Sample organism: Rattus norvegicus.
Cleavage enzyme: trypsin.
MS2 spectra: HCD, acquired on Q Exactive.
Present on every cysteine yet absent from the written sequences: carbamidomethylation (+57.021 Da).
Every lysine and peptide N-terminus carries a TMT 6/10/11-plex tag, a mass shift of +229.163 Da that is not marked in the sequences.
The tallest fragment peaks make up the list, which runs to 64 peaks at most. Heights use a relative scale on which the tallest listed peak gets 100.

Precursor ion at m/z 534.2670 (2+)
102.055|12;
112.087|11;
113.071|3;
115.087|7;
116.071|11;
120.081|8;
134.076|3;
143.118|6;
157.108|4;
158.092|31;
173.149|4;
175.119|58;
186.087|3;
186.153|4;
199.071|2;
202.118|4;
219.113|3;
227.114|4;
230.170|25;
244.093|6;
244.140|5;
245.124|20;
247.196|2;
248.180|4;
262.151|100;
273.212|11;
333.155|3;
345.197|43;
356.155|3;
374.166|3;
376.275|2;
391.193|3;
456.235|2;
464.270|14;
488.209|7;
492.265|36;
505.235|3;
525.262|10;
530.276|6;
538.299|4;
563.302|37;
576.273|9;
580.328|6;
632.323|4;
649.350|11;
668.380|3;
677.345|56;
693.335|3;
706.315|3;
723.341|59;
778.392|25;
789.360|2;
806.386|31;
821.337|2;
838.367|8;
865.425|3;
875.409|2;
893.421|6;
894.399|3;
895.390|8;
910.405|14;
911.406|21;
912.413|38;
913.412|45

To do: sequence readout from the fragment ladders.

The precursor's neutral mass is 1066.519 Da, given m/z 534.2670 and charge 2+.

y series, reading in from the C-terminus, initial value water plus a proton (19.018):
y1 175.119: +156.101 = R
y2 262.151: +87.032 = S
y3 391.193: +129.042 = E
y4 505.235: +114.042 = N
y5 576.273: +71.038 = A
y6 723.341: +147.068 = F
Beyond the last y ion, up to the whole peptide (MH+): 344.19 = D with the terminal +229.16

b ions: N-terminus first, starting mass one proton (1.007):
b1 345.197: +344.190 = D with the terminal +229.16
b2 492.265: +147.068 = F
b3 563.302: +71.037 = A
b4 677.345: +114.043 = N
b5 806.386: +129.041 = E
b6 893.421: +87.035 = S
Remaining mass between the last b ion and MH+ - H2O: 156.10 = R

Matched peptide: DFANESR. Calculated mass: 1066.525 Da.

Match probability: 0.90
Annotated peaks: 175.119: y1 | 262.151: y2 | 391.193: y3 | 505.235: y4 | 576.273: y5 | 723.341: y6 | 345.197: b1 | 492.265: b2 | 563.302: b3 | 677.345: b4 | 806.386: b5 | 893.421: b6 | 157.108: y1-H2O | 158.092: y1-NH3 | 244.140: y2-H2O | 245.124: y2-NH3 | 374.166: y3-NH3 | 488.209: y4-NH3 | 706.315: y6-NH3 | 789.360: b5-NH3 | 875.409: b6-H2O | 464.270: a2 | 649.350: a4 | 778.392: a5 | 865.425: a6 | 525.262: precursor-H2O^2 | 186.087: int(AN) | 219.113: int(FA) | 244.093: int(NE) | 333.155: int(FAN) | 102.055: imm(E) | 112.087: imm(R-NH3) | 120.081: imm(F) | 230.170: tag ion